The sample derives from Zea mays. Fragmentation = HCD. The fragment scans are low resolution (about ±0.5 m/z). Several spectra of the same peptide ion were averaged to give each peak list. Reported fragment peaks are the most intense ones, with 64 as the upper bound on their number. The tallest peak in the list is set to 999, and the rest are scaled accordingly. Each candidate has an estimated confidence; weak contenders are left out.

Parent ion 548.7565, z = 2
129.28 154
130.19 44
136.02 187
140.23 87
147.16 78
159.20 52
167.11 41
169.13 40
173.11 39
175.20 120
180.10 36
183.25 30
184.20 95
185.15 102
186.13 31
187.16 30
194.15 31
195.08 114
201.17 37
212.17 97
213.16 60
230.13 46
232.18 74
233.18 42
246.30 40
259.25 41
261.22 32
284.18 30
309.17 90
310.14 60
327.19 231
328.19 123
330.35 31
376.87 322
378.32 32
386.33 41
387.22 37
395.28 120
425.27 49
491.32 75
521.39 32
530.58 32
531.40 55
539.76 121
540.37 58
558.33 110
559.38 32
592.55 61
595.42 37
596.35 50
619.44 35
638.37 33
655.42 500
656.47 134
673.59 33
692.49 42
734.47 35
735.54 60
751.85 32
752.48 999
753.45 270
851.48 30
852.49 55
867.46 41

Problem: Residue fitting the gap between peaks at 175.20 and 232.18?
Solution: The spacing of 56.98 matches glycine (G), whose residue mass is 57.02.

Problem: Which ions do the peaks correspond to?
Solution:
mz,ion
175.20,y1
232.18,y2
395.28,y3
558.33,y4
655.42,y5
752.48,y6
376.87,y6²⁺
867.46,y7
230.13,b2
378.32,y3-NH3
638.37,y5-NH3
734.47,y6-H2O
212.17,b2-H2O
327.19,b3-H2O
521.39,b5-H2O
539.76,precursor-H2O²⁺
136.02,immonium Y
559.38,y4 M+1
656.47,y5 M+1
753.45,y6 M+1

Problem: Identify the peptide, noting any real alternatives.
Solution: QTDPPYYGR
Match confidence: 99%

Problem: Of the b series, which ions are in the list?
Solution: b2.

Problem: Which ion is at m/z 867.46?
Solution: Ion: y7. m/z: 867.46. Corresponds to the last 7 residues (DPPYYGR), charge 1+.